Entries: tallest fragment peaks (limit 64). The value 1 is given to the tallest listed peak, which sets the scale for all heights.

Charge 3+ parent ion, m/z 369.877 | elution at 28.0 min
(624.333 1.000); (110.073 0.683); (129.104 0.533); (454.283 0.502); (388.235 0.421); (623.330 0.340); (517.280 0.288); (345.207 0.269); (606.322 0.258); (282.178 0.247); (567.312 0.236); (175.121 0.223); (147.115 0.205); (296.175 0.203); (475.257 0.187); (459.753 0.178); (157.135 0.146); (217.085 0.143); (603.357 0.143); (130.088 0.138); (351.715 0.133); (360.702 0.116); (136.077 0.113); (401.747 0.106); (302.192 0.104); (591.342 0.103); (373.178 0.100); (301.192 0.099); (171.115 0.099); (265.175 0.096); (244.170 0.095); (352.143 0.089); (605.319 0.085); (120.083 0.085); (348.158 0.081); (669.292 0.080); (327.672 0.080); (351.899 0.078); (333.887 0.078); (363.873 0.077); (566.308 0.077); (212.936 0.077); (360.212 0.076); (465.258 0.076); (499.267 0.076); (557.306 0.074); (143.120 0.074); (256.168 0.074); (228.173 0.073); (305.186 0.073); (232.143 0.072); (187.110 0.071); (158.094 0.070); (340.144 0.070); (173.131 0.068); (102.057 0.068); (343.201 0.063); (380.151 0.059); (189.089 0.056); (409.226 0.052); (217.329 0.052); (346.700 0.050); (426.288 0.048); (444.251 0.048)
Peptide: [+27.9949]-RVIGHEGVGR
How sure: 75%
Runners-up: none found
Observed mass: 1106.609 Da
Annotation:
(624.333 1.000) = ?; (110.073 0.683) = Imm-H; (129.104 0.533) = ?; (454.283 0.502) = b_4; (388.235 0.421) = y_4; (623.330 0.340) = ?; (517.280 0.288) = y_5; (345.207 0.269) = ?; (606.322 0.258) = ?; (282.178 0.247) = ?; (567.312 0.236) = ?; (175.121 0.223) = y_1; (147.115 0.205) = ?; (296.175 0.203) = b_5²⁺; (475.257 0.187) = ?; (459.753 0.178) = ?; (157.135 0.146) = ?; (217.085 0.143) = ?; (603.357 0.143) = ?; (130.088 0.138) = ?; (351.715 0.133) = ?; (360.702 0.116) = ?; (136.077 0.113) = ?; (401.747 0.106) = ?; (302.192 0.104) = ?; (591.342 0.103) = b_5; (373.178 0.100) = ?; (301.192 0.099) = ?; (171.115 0.099) = ?; (265.175 0.096) = ?; (244.170 0.095) = ?; (352.143 0.089) = ?; (605.319 0.085) = ?; (120.083 0.085) = ?; (348.158 0.081) = ?; (669.292 0.080) = ?; (327.672 0.080) = y_6²⁺; (351.899 0.078) = ?; (333.887 0.078) = ?; (363.873 0.077) = precursor-H2O³⁺; (566.308 0.077) = ?; (212.936 0.077) = ?; (360.212 0.076) = ?; (465.258 0.076) = ?; (499.267 0.076) = y_5-H2O; (557.306 0.074) = ?; (143.120 0.074) = ?; (256.168 0.074) = ?; (228.173 0.073) = ?; (305.186 0.073) = ?; (232.143 0.072) = y_2; (187.110 0.071) = ?; (158.094 0.070) = y_1-NH3; (340.144 0.070) = ?; (173.131 0.068) = ?; (102.057 0.068) = Imm-E; (343.201 0.063) = ?; (380.151 0.059) = ?; (189.089 0.056) = ?; (409.226 0.052) = ?; (217.329 0.052) = ?; (346.700 0.050) = ?; (426.288 0.048) = a_4; (444.251 0.048) = ?

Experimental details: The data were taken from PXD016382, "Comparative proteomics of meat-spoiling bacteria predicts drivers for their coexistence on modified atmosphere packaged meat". Sample details: material: bacterial cells; medium: meat simulation medium; time: exponential growth phase. Proteolytic enzyme: trypsin. Measured on Q Exactive HF-X (HCD).